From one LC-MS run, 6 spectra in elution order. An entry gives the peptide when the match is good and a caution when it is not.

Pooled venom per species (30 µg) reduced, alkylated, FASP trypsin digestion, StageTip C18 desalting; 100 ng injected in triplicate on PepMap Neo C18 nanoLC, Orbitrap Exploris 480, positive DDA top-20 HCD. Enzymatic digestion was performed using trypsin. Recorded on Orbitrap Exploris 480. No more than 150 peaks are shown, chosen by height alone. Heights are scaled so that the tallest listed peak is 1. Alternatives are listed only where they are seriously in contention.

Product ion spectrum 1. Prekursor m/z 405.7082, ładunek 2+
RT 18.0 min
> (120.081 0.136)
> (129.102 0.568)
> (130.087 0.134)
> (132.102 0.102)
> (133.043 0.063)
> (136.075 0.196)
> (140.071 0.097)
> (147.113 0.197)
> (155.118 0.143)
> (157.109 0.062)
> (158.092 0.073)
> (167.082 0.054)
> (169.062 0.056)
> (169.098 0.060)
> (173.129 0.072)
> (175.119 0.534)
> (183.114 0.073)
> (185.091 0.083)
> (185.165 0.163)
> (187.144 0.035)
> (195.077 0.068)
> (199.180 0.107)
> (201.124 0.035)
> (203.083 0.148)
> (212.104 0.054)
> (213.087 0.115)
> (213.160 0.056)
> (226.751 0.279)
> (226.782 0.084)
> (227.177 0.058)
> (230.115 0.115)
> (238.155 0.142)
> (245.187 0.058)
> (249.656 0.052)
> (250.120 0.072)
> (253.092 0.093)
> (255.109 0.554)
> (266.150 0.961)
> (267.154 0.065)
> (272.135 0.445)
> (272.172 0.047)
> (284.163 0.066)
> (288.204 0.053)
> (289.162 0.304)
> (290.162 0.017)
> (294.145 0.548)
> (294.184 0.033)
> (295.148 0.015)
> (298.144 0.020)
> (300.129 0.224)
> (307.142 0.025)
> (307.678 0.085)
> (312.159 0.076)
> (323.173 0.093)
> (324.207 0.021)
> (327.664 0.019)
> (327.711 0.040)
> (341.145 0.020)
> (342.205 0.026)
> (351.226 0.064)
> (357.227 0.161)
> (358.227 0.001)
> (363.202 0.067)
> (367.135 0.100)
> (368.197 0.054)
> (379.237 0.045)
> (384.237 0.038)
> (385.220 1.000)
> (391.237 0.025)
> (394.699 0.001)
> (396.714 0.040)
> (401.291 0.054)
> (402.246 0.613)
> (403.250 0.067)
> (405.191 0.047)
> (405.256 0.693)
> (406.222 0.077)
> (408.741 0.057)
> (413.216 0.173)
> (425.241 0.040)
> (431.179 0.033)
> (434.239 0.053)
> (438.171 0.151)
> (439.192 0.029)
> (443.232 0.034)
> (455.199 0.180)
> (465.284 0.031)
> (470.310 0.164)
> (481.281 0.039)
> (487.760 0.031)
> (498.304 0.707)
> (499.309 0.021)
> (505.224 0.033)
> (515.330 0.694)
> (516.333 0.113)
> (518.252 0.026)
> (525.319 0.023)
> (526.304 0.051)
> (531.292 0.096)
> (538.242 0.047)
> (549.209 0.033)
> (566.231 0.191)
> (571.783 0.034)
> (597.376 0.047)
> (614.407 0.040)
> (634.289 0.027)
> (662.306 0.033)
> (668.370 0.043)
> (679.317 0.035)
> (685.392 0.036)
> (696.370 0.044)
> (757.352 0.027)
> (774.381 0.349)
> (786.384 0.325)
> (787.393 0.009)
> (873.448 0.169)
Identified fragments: 132.102 [y1] | 245.187 [y2] | 253.092 [b2] | 367.135 [b3] | 438.171 [b4] | 566.231 [b5] | 679.317 [b6] | 227.177 [y2-H2O] | 549.209 [b5-NH3]
Proposed sequence: HDNAQLL - speculative, 35%

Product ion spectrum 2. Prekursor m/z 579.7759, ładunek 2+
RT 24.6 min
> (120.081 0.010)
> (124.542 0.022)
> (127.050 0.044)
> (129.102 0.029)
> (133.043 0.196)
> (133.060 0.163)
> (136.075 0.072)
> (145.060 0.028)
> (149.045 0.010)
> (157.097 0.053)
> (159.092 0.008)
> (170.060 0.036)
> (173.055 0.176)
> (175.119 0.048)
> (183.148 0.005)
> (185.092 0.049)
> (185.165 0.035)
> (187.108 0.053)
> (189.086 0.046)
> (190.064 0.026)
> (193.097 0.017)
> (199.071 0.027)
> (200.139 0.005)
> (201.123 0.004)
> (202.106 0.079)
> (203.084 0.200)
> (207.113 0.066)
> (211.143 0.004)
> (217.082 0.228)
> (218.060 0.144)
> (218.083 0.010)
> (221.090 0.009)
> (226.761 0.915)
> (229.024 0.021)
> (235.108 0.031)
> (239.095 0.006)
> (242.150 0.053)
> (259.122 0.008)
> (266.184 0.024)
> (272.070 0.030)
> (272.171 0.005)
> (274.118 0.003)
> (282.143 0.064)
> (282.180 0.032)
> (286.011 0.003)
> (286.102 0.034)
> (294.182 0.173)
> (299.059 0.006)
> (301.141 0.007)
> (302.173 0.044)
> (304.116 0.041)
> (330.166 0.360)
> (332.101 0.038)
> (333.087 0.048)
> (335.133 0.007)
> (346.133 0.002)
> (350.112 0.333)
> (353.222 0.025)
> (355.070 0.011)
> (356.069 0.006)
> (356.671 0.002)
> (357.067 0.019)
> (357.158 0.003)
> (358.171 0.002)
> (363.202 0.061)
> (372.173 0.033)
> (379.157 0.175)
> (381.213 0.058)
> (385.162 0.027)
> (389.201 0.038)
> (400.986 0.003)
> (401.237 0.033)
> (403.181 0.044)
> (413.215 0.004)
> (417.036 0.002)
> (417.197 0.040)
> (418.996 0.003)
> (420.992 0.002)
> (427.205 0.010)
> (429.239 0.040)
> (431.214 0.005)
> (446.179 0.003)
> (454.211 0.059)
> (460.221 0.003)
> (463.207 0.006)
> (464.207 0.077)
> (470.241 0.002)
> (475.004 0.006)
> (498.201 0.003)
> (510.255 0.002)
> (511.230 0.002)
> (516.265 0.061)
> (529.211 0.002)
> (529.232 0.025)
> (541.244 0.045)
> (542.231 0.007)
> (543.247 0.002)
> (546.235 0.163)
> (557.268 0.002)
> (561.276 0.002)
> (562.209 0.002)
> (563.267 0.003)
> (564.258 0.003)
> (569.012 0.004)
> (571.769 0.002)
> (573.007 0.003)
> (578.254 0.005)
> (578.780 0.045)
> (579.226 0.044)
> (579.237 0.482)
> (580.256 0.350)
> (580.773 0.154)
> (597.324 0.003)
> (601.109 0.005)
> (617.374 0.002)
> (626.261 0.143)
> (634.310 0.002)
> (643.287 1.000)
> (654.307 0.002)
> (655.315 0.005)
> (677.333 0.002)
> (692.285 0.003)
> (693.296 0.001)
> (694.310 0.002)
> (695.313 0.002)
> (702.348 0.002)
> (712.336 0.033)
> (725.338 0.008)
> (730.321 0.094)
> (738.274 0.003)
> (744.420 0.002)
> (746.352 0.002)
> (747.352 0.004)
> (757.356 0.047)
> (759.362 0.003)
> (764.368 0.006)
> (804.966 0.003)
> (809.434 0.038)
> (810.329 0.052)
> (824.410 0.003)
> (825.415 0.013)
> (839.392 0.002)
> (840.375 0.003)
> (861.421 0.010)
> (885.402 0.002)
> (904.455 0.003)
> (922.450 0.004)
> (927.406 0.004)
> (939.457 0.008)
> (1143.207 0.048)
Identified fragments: 133.060 [y1] | 350.112 [y3] | 546.235 [y5] | 643.287 [y6] | 730.321 [y7] | 217.082 [b2] | 330.166 [b3] | 429.239 [b4] | 516.265 [b5] | 809.434 [b8] | 173.055 [y2-NH3] | 332.101 [y3-H2O] | 333.087 [y3-NH3] | 529.211 [y5-NH3] | 626.261 [y6-NH3] | 199.071 [b2-H2O] | 189.086 [a2] | 302.173 [a3] | 401.237 [a4] | 157.097 [internal SP-CO] | 185.092 [internal SP] | 187.108 [internal VS] | 190.064 [internal C(+57.02)G-CO] | 218.060 [internal C(+57.02)G] | 282.143 [internal SPP] | 294.182 [internal PPV] | 357.158 [internal PVC(+57.02)] | 381.213 [internal VSPP] | 454.211 [internal PPVC(+57.02)] | 511.230 [internal PPVC(+57.02)G] | 133.043 [imm(C(cam))] | 218.083 [b2 iso1]
Proposed sequence: TDIVSPPVC(+57.02)GN - firm, 99%
Calculated monoisotopic mass: 1157.5387 Da | Explained intensity: 49%

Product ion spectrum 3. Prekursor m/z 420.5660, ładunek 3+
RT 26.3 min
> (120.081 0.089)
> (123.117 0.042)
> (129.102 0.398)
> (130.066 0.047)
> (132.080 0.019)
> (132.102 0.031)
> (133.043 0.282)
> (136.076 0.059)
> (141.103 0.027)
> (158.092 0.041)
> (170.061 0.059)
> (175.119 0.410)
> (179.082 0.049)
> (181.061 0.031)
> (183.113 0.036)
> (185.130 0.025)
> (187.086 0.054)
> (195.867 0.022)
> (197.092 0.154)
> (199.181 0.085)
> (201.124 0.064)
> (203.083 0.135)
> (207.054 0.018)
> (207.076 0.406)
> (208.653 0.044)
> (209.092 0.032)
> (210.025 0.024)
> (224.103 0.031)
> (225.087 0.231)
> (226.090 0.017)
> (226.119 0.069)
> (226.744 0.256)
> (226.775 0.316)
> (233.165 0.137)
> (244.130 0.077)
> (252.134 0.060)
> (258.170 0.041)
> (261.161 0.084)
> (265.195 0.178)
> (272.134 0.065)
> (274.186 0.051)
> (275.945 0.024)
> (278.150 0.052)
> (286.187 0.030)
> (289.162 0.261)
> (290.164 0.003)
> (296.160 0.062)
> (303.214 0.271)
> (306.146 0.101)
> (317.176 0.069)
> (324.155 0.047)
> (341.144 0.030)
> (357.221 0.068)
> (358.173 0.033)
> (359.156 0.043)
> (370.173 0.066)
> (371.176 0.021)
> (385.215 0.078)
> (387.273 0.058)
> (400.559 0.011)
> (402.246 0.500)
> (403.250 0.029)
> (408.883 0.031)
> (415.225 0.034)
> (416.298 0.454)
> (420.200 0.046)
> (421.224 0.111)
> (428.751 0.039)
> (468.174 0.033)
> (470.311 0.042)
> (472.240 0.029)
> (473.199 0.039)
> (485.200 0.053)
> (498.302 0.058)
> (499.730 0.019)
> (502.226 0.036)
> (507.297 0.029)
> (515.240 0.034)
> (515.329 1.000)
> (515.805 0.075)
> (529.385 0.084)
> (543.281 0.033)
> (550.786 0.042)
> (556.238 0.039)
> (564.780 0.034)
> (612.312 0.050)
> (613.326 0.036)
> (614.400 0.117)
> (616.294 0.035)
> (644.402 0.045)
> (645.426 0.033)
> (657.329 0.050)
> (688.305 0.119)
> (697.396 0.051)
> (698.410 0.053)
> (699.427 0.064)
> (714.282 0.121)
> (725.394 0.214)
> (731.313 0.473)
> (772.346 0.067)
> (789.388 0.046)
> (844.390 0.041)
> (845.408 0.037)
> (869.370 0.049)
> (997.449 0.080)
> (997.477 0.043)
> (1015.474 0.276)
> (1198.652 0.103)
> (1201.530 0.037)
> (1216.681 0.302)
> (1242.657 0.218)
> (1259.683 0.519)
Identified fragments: 175.119 [y1] | 303.214 [y2] | 416.298 [y3] | 208.653 [y3 2+] | 529.385 [y4] | 265.195 [y4 2+] | 644.402 [y5] | 515.805 [y8 2+] | 515.240 [b3] | 731.313 [b5] | 844.390 [b6] | 158.092 [y1-NH3] | 286.187 [y2-NH3] | 428.751 [y7-H2O 2+] | 507.297 [y8-NH3 2+] | 714.282 [b5-NH3] | 1259.683 [prec] | 502.226 [internal RETD]
Proposed sequence: (+43.01)-WRETDLLKR - fair, 80%

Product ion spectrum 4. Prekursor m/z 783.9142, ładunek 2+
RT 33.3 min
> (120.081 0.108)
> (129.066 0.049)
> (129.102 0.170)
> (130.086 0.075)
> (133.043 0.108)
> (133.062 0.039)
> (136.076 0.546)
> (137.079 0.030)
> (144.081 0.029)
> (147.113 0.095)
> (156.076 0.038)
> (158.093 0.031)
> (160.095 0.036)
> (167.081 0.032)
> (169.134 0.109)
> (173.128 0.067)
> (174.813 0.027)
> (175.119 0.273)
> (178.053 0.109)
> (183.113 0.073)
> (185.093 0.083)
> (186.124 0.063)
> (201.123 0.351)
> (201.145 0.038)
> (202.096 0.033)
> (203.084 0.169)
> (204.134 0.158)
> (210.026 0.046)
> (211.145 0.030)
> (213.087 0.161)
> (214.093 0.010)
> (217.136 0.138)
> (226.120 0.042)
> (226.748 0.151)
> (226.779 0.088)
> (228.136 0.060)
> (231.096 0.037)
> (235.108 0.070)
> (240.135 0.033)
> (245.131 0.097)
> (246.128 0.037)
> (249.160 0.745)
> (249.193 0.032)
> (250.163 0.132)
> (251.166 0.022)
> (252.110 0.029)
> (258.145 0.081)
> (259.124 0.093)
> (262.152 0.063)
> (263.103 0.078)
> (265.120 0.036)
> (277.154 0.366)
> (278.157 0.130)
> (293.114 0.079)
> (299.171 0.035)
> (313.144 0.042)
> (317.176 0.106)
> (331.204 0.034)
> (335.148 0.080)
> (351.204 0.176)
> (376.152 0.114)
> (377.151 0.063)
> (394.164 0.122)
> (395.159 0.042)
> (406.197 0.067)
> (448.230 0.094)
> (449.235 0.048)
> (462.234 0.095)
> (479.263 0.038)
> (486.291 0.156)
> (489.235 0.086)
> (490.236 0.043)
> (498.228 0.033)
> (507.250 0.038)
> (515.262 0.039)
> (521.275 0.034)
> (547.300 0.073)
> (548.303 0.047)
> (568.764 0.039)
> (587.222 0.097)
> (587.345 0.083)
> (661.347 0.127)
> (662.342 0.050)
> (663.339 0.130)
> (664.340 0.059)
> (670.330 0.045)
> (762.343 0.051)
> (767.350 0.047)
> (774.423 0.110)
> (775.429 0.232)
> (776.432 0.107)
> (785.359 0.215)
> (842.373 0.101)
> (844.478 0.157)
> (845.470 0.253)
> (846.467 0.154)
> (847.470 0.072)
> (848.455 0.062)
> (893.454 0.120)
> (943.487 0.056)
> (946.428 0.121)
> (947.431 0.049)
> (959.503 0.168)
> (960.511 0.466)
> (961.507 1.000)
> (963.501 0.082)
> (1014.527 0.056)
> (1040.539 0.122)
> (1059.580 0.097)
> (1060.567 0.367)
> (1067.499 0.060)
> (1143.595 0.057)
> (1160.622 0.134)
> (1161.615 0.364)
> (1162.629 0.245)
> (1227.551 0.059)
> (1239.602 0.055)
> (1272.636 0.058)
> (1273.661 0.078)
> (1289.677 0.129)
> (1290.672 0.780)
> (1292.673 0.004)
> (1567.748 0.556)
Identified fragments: 175.119 [y1] | 335.148 [y2] | 448.230 [y3] | 547.300 [y4] | 661.347 [y5] | 774.423 [y6] | 845.470 [y7] | 959.503 [y8] | 277.154 [b2] | 406.197 [b3] | 507.250 [b4] | 158.093 [y1-NH3] | 521.275 [y9-NH3 2+] | 489.235 [b4-H2O] | 249.160 [a2] | 299.171 [internal NAL] | 376.152 [internal YET-H2O] | 394.164 [internal YET] | 133.043 [imm(C(cam))] | 136.076 [imm(Y)] | 137.079 [imm(Y) iso1] | 250.163 [a2 iso1] | 251.166 [a2 iso2] | 278.157 [b2 iso1] | 449.235 [y3 iso1] | 490.236 [b4-H2O iso1] | 548.303 [y4 iso1] | 775.429 [y6 iso1] | 776.432 [y6 iso2] | 846.467 [y7 iso1] | 847.470 [y7 iso2] | 960.511 [y8 iso1] | 961.507 [y8 iso2]
Proposed sequence: IYETVNALNVIC(+57.02)R selected as M+2 - firm, 99%
Calculated monoisotopic mass: 1563.8079 Da | Explained intensity: 40%

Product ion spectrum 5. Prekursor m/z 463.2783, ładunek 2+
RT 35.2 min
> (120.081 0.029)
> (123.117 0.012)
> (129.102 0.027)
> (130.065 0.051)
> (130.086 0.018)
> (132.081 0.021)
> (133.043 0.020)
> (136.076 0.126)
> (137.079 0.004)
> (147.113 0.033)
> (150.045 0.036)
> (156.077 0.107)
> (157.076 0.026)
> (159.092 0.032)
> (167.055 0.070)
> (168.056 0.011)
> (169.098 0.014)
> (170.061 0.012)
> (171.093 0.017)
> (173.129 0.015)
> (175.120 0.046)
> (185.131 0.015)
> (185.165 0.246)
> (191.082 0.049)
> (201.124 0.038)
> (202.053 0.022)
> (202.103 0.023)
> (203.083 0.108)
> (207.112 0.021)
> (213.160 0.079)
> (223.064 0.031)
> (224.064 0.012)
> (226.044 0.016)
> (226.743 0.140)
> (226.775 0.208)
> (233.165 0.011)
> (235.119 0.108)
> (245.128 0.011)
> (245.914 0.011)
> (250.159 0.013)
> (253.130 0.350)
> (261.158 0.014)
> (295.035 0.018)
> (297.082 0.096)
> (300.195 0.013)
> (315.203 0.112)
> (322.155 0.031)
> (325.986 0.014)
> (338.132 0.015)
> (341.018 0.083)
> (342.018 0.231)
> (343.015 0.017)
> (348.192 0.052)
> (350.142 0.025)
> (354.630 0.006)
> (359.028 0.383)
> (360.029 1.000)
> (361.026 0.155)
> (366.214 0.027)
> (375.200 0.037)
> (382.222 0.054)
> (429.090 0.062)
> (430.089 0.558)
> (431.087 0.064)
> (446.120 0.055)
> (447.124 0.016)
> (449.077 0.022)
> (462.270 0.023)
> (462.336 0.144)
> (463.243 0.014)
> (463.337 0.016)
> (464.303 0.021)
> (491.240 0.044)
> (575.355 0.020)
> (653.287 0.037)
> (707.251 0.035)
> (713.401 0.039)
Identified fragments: 156.077 [y1] | 253.130 [y2] | 366.214 [y3] | 713.401 [y6] | 213.160 [b2] | 300.195 [b3] | 235.119 [y2-H2O] | 185.165 [a2] | 120.081 [imm(F)]
Proposed sequence: VLSFILPH - tentative, 40%

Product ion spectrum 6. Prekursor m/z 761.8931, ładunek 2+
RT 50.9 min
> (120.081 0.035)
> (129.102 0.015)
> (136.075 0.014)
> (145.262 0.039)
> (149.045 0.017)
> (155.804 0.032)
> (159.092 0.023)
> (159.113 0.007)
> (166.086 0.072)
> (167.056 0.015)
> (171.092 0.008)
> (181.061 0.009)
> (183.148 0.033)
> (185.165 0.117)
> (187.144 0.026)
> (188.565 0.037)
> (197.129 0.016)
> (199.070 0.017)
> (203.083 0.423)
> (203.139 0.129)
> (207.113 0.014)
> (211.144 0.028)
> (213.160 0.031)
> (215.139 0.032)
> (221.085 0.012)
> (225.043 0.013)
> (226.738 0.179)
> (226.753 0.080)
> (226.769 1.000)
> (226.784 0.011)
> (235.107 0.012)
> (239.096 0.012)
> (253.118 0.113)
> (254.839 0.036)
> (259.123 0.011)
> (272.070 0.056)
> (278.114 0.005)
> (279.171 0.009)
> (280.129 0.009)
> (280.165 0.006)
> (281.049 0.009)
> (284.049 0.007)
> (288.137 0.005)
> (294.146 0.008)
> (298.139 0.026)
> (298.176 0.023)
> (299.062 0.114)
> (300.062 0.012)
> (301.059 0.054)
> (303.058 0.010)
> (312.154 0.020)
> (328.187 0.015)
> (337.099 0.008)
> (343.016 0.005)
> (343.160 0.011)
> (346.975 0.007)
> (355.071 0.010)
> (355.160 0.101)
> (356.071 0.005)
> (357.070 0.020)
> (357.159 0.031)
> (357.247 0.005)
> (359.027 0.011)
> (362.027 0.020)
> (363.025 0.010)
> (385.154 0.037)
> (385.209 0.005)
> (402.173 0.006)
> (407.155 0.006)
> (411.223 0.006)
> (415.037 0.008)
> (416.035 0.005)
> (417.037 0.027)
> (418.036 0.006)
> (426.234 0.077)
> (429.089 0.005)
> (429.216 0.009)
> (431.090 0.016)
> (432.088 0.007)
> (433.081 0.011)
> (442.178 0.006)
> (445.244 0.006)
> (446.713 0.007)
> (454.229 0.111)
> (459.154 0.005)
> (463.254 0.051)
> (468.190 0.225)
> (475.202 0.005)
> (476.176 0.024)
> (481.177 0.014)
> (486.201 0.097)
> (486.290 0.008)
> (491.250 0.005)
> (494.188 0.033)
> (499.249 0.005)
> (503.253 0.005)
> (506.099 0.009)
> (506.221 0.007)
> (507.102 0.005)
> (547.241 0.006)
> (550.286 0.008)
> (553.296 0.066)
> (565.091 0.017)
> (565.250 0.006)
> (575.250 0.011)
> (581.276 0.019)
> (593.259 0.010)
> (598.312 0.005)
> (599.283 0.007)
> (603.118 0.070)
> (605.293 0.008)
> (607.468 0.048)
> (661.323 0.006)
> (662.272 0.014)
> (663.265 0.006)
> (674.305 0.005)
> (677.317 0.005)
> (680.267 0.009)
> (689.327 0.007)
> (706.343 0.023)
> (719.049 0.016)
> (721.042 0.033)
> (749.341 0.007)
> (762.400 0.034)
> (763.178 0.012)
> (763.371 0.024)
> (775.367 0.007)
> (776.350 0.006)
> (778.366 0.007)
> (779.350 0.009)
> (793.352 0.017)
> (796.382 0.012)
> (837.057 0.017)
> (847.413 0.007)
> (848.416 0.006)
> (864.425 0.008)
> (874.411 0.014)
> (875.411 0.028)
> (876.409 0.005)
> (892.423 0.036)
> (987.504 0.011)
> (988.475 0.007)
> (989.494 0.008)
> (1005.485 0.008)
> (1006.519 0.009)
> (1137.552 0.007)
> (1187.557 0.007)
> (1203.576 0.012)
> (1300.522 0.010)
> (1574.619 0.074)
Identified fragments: 203.139 [y2] | 213.160 [b2] | 328.187 [b3] | 491.250 [b4] | 605.293 [b5] | 706.343 [b6] | 892.423 [b7] | 874.411 [b7-H2O] | 987.504 [b8-H2O] | 988.475 [b8-NH3] | 1203.576 [b10-H2O] | 185.165 [a2] | 463.254 [a4] | 864.425 [a7] | 136.075 [imm(Y)] | 159.092 [imm(W)]
Proposed sequence: VIDYNTWIESVIA - fair, 80%